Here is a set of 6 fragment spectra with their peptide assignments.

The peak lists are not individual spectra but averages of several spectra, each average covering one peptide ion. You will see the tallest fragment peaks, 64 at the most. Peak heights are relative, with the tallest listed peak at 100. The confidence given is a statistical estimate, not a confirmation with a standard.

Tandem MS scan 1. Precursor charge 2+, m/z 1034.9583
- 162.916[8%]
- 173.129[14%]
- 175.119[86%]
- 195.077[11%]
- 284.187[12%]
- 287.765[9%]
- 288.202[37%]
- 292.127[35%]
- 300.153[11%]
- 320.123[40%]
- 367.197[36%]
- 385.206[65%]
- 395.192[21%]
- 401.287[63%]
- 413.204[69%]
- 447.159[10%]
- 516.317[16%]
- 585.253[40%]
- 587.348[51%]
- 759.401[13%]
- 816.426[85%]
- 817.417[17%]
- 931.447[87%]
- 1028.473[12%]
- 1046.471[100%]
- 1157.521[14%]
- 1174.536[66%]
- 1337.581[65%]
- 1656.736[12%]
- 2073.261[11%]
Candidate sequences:
1) Q[Gln->pyro-Glu]TSLN[Deamidated]GFYQDN[Deamidated]GGDADLLR [very high]
Fragment matches:
- 162.916[8%] unassigned
- 173.129[14%] unassigned
- 175.119[86%] y1
- 195.077[11%] b2-H2O
- 284.187[12%] unassigned
- 287.765[9%] unassigned
- 288.202[37%] y2
- 292.127[35%] YQ internal
- 300.153[11%] ADL internal
- 320.123[40%] N[Deamidated]GF internal
- 367.197[36%] unassigned
- 385.206[65%] a4
- 395.192[21%] b4-H2O
- 401.287[63%] y3
- 413.204[69%] b4
- 447.159[10%] unassigned
- 516.317[16%] y4
- 585.253[40%] b6
- 587.348[51%] y5
- 759.401[13%] y7
- 816.426[85%] y8
- 817.417[17%] y8 isotope
- 931.447[87%] y9
- 1028.473[12%] y10-H2O
- 1046.471[100%] y10
- 1157.521[14%] y11-NH3
- 1174.536[66%] y11
- 1337.581[65%] y12
- 1656.736[12%] y15
- 2073.261[11%] unassigned

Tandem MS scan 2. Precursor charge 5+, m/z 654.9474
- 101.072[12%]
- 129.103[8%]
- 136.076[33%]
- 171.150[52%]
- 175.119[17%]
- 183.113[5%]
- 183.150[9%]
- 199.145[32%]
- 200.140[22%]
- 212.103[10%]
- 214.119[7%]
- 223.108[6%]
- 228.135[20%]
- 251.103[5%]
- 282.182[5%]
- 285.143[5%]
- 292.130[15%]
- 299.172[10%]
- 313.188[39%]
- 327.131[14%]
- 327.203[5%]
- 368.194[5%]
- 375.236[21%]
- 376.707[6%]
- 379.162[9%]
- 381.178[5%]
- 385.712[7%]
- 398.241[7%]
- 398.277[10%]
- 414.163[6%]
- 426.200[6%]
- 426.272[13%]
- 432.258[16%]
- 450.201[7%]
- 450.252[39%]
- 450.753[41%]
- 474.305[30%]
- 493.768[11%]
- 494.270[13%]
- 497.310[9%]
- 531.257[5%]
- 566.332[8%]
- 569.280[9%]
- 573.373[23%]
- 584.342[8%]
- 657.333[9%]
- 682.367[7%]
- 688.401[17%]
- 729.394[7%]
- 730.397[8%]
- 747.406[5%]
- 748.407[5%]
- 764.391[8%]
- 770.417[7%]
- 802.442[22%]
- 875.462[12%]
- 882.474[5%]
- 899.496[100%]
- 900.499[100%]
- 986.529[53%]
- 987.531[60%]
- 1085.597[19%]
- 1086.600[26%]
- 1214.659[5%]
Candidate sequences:
1) RADEGKLPLALDSRPPSEALEETLLHEQR [high]
Fragment matches:
- 101.072[12%] imm. Q
- 129.103[8%] unassigned
- 136.076[33%] unassigned
- 171.150[52%] unassigned
- 175.119[17%] y1
- 183.113[5%] unassigned
- 183.150[9%] unassigned
- 199.145[32%] unassigned
- 200.140[22%] unassigned
- 212.103[10%] unassigned
- 214.119[7%] unassigned
- 223.108[6%] unassigned
- 228.135[20%] unassigned
- 251.103[5%] unassigned
- 282.182[5%] unassigned
- 285.143[5%] y4(2+)
- 292.130[15%] unassigned
- 299.172[10%] unassigned
- 313.188[39%] unassigned
- 327.131[14%] unassigned
- 327.203[5%] unassigned
- 368.194[5%] unassigned
- 375.236[21%] unassigned
- 376.707[6%] b7-H2O(2+)
- 379.162[9%] unassigned
- 381.178[5%] unassigned
- 385.712[7%] b7(2+)
- 398.241[7%] unassigned
- 398.277[10%] unassigned
- 414.163[6%] unassigned
- 426.200[6%] unassigned
- 426.272[13%] unassigned
- 432.258[16%] unassigned
- 450.201[7%] unassigned
- 450.252[39%] unassigned
- 450.753[41%] unassigned
- 474.305[30%] unassigned
- 493.768[11%] unassigned
- 494.270[13%] unassigned
- 497.310[9%] unassigned
- 531.257[5%] unassigned
- 566.332[8%] unassigned
- 569.280[9%] y4
- 573.373[23%] unassigned
- 584.342[8%] unassigned
- 657.333[9%] b6
- 682.367[7%] y5
- 688.401[17%] unassigned
- 729.394[7%] unassigned
- 730.397[8%] unassigned
- 747.406[5%] unassigned
- 748.407[5%] unassigned
- 764.391[8%] y20(3+)
- 770.417[7%] b7
- 802.442[22%] unassigned
- 875.462[12%] unassigned
- 882.474[5%] unassigned
- 899.496[100%] unassigned
- 900.499[100%] unassigned
- 986.529[53%] unassigned
- 987.531[60%] unassigned
- 1085.597[19%] unassigned
- 1086.600[26%] unassigned
- 1214.659[5%] unassigned

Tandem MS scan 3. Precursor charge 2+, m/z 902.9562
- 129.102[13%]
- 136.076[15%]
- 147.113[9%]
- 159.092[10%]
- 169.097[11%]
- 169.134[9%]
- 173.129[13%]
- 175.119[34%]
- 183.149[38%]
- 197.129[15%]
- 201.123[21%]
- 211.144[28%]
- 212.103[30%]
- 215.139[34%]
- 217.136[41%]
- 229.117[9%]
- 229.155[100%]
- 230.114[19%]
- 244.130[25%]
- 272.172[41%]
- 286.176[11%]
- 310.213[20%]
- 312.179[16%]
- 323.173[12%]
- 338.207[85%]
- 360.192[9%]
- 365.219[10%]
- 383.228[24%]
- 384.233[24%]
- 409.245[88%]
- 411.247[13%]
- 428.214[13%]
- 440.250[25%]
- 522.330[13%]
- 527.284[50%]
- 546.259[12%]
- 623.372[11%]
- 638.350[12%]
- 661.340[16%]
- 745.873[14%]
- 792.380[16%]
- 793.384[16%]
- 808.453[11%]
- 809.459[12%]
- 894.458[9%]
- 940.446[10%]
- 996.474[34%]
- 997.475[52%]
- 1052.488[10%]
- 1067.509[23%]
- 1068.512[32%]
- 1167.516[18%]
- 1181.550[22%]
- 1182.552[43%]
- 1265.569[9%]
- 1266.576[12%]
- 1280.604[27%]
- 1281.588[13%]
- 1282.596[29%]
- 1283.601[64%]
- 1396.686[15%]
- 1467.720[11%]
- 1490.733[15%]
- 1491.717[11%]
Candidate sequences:
1) Q[Gln->pyro-Glu]LIALTN[Deamidated]AGFMSYVHR [very high]
Fragment matches:
- 129.102[13%] unassigned
- 136.076[15%] imm. Y
- 147.113[9%] unassigned
- 159.092[10%] unassigned
- 169.097[11%] unassigned
- 169.134[9%] unassigned
- 173.129[13%] unassigned
- 175.119[34%] y1
- 183.149[38%] unassigned
- 197.129[15%] a2
- 201.123[21%] unassigned
- 211.144[28%] unassigned
- 212.103[30%] unassigned
- 215.139[34%] unassigned
- 217.136[41%] unassigned
- 229.117[9%] unassigned
- 229.155[100%] unassigned
- 230.114[19%] unassigned
- 244.130[25%] unassigned
- 272.172[41%] unassigned
- 286.176[11%] ALT internal
- 310.213[20%] a3
- 312.179[16%] y2
- 323.173[12%] unassigned
- 338.207[85%] b3
- 360.192[9%] unassigned
- 365.219[10%] unassigned
- 383.228[24%] unassigned
- 384.233[24%] unassigned
- 409.245[88%] b4
- 411.247[13%] y3
- 428.214[13%] unassigned
- 440.250[25%] unassigned
- 522.330[13%] b5
- 527.284[50%] unassigned
- 546.259[12%] unassigned
- 623.372[11%] b6
- 638.350[12%] unassigned
- 661.340[16%] y5
- 745.873[14%] unassigned
- 792.380[16%] y6
- 793.384[16%] y6 isotope
- 808.453[11%] unassigned
- 809.459[12%] unassigned
- 894.458[9%] precursor-NH3(2+)
- 940.446[10%] unassigned
- 996.474[34%] y8
- 997.475[52%] unassigned
- 1052.488[10%] unassigned
- 1067.509[23%] y9
- 1068.512[32%] unassigned
- 1167.516[18%] unassigned
- 1181.550[22%] unassigned
- 1182.552[43%] y10
- 1265.569[9%] y11-H2O
- 1266.576[12%] y11-NH3
- 1280.604[27%] unassigned
- 1281.588[13%] unassigned
- 1282.596[29%] unassigned
- 1283.601[64%] y11
- 1396.686[15%] y12
- 1467.720[11%] y13
- 1490.733[15%] unassigned
- 1491.717[11%] unassigned

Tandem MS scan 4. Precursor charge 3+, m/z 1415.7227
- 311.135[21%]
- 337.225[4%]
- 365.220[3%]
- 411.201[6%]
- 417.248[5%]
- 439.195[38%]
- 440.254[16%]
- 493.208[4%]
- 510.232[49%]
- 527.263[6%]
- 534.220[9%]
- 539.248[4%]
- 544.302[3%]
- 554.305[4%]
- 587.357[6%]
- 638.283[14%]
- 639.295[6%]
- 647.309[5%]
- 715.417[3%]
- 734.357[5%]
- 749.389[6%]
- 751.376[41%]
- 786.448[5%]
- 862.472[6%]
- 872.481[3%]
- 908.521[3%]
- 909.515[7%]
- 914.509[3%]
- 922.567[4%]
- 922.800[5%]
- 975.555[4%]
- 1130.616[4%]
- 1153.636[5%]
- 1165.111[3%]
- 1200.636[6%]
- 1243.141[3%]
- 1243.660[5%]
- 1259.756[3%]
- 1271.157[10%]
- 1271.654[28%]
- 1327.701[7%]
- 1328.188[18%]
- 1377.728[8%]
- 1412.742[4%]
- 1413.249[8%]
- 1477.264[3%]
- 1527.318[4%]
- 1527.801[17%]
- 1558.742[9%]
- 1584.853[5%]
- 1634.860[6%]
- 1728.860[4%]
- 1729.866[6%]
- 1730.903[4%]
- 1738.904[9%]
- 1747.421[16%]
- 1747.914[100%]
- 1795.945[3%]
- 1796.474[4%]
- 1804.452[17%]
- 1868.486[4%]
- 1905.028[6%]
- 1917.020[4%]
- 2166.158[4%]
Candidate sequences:
1) Q[Gln->pyro-Glu]QAQAQLPETITQAVIGRPIN[Deamidated]FQGLGGDEANTQAQGILER [very high]
Fragment matches:
- 311.135[21%] b3
- 337.225[4%] unassigned
- 365.220[3%] unassigned
- 411.201[6%] a4
- 417.248[5%] y3
- 439.195[38%] b4
- 440.254[16%] unassigned
- 493.208[4%] b5-NH3
- 510.232[49%] b5
- 527.263[6%] unassigned
- 534.220[9%] unassigned
- 539.248[4%] unassigned
- 544.302[3%] unassigned
- 554.305[4%] unassigned
- 587.357[6%] y5
- 638.283[14%] b6
- 639.295[6%] b6 isotope
- 647.309[5%] unassigned
- 715.417[3%] y6
- 734.357[5%] b7-NH3
- 749.389[6%] unassigned
- 751.376[41%] b7
- 786.448[5%] y7
- 862.472[6%] unassigned
- 872.481[3%] unassigned
- 908.521[3%] unassigned
- 909.515[7%] unassigned
- 914.509[3%] y8
- 922.567[4%] unassigned
- 922.800[5%] unassigned
- 975.555[4%] unassigned
- 1130.616[4%] unassigned
- 1153.636[5%] unassigned
- 1165.111[3%] unassigned
- 1200.636[6%] y11
- 1243.141[3%] y23(2+)
- 1243.660[5%] y23(2+) isotope
- 1259.756[3%] unassigned
- 1271.157[10%] unassigned
- 1271.654[28%] y24(2+)
- 1327.701[7%] unassigned
- 1328.188[18%] y25(2+)
- 1377.728[8%] y26(2+)
- 1412.742[4%] unassigned
- 1413.249[8%] y27(2+)
- 1477.264[3%] y28(2+)
- 1527.318[4%] unassigned
- 1527.801[17%] y29(2+)
- 1558.742[9%] y15
- 1584.853[5%] unassigned
- 1634.860[6%] y31(2+)
- 1728.860[4%] y17
- 1729.866[6%] y17 isotope
- 1730.903[4%] unassigned
- 1738.904[9%] y33-H2O(2+)
- 1747.421[16%] unassigned
- 1747.914[100%] y33(2+)
- 1795.945[3%] y34-NH3(2+)
- 1796.474[4%] y34-NH3(2+) isotope
- 1804.452[17%] y34(2+)
- 1868.486[4%] y35(2+)
- 1905.028[6%] unassigned
- 1917.020[4%] b18
- 2166.158[4%] unassigned

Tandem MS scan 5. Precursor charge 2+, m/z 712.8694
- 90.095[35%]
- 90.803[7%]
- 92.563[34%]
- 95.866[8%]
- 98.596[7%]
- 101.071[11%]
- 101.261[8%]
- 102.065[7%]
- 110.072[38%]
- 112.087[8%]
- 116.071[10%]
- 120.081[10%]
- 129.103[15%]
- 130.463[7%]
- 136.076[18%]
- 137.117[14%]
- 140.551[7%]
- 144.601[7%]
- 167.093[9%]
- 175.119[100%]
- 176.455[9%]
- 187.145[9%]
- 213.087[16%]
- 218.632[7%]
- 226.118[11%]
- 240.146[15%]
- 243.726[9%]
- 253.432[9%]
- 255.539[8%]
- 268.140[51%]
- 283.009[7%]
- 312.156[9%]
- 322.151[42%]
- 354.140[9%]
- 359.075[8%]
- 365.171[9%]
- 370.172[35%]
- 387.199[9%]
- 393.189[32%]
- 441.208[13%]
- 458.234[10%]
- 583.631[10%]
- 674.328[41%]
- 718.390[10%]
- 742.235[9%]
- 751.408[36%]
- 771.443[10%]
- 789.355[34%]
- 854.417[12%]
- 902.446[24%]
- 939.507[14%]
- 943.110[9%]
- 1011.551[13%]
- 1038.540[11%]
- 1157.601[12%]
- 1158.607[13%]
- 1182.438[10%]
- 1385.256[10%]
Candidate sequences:
1) Q[Gln->pyro-Glu]RAALIDCLAPDR [very high]
Fragment matches:
- 90.095[35%] unassigned
- 90.803[7%] unassigned
- 92.563[34%] unassigned
- 95.866[8%] unassigned
- 98.596[7%] unassigned
- 101.071[11%] unassigned
- 101.261[8%] unassigned
- 102.065[7%] unassigned
- 110.072[38%] unassigned
- 112.087[8%] imm. R-NH3
- 116.071[10%] unassigned
- 120.081[10%] unassigned
- 129.103[15%] unassigned
- 130.463[7%] unassigned
- 136.076[18%] unassigned
- 137.117[14%] unassigned
- 140.551[7%] unassigned
- 144.601[7%] unassigned
- 167.093[9%] unassigned
- 175.119[100%] y1
- 176.455[9%] unassigned
- 187.145[9%] unassigned
- 213.087[16%] PD internal
- 218.632[7%] unassigned
- 226.118[11%] unassigned
- 240.146[15%] a2
- 243.726[9%] unassigned
- 253.432[9%] unassigned
- 255.539[8%] unassigned
- 268.140[51%] b2
- 283.009[7%] unassigned
- 312.156[9%] unassigned
- 322.151[42%] b3-NH3
- 354.140[9%] unassigned
- 359.075[8%] unassigned
- 365.171[9%] unassigned
- 370.172[35%] y3-NH3
- 387.199[9%] y3
- 393.189[32%] b4-NH3
- 441.208[13%] y4-NH3
- 458.234[10%] y4
- 583.631[10%] unassigned
- 674.328[41%] y6
- 718.390[10%] unassigned
- 742.235[9%] unassigned
- 751.408[36%] b7
- 771.443[10%] unassigned
- 789.355[34%] y7
- 854.417[12%] b8
- 902.446[24%] y8
- 939.507[14%] unassigned
- 943.110[9%] unassigned
- 1011.551[13%] unassigned
- 1038.540[11%] b10
- 1157.601[12%] y11
- 1158.607[13%] y11 isotope
- 1182.438[10%] unassigned
- 1385.256[10%] unassigned

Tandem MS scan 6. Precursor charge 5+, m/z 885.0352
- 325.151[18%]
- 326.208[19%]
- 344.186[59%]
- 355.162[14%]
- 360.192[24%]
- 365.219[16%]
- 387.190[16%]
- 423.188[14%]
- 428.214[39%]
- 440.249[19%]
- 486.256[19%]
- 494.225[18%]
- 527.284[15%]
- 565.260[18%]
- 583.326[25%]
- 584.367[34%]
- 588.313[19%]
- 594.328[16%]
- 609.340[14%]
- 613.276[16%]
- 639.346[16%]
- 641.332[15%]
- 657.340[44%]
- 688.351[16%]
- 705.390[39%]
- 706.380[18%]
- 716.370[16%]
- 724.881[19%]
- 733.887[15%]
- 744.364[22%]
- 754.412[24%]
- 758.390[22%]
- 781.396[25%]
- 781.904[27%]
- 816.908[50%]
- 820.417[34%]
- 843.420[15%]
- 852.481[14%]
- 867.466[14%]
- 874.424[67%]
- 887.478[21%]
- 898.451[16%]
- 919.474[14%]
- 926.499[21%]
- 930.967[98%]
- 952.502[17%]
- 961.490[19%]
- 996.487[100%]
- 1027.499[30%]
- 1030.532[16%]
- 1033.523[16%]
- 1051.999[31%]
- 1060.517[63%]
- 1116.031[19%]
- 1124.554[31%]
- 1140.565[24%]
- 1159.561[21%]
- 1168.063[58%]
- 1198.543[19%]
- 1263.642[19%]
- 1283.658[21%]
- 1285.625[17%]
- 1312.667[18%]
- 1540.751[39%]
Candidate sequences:
1) QVDPAALTVHYVTALGTDSFSQQMLDAWRGENVDTSLTQR [high]
Fragment matches:
- 325.151[18%] b3-H2O
- 326.208[19%] unassigned
- 344.186[59%] unassigned
- 355.162[14%] DPAA internal
- 360.192[24%] unassigned
- 365.219[16%] unassigned
- 387.190[16%] LGTD internal
- 423.188[14%] b4-NH3
- 428.214[39%] unassigned
- 440.249[19%] unassigned
- 486.256[19%] unassigned
- 494.225[18%] b5-NH3
- 527.284[15%] unassigned
- 565.260[18%] b6-NH3
- 583.326[25%] unassigned
- 584.367[34%] unassigned
- 588.313[19%] unassigned
- 594.328[16%] unassigned
- 609.340[14%] unassigned
- 613.276[16%] unassigned
- 639.346[16%] unassigned
- 641.332[15%] unassigned
- 657.340[44%] unassigned
- 688.351[16%] y12(2+)
- 705.390[39%] y6
- 706.380[18%] unassigned
- 716.370[16%] unassigned
- 724.881[19%] b14-H2O(2+)
- 733.887[15%] b14(2+)
- 744.364[22%] unassigned
- 754.412[24%] unassigned
- 758.390[22%] unassigned
- 781.396[25%] y13(2+)
- 781.904[27%] y13(2+) isotope
- 816.908[50%] y14(2+)
- 820.417[34%] y7
- 843.420[15%] unassigned
- 852.481[14%] unassigned
- 867.466[14%] unassigned
- 874.424[67%] y15(2+)
- 887.478[21%] unassigned
- 898.451[16%] unassigned
- 919.474[14%] unassigned
- 926.499[21%] unassigned
- 930.967[98%] y16(2+)
- 952.502[17%] unassigned
- 961.490[19%] b19-H2O(2+)
- 996.487[100%] y17(2+)
- 1027.499[30%] unassigned
- 1030.532[16%] unassigned
- 1033.523[16%] y9
- 1051.999[31%] y18-NH3(2+)
- 1060.517[63%] y18(2+)
- 1116.031[19%] y19-NH3(2+)
- 1124.554[31%] y19(2+)
- 1140.565[24%] unassigned
- 1159.561[21%] y20-NH3(2+)
- 1168.063[58%] y20(2+)
- 1198.543[19%] unassigned
- 1263.642[19%] unassigned
- 1283.658[21%] unassigned
- 1285.625[17%] unassigned
- 1312.667[18%] unassigned
- 1540.751[39%] unassigned

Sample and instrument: Sample species: Escherichia coli. The spectra were recorded with HCD fragmentation.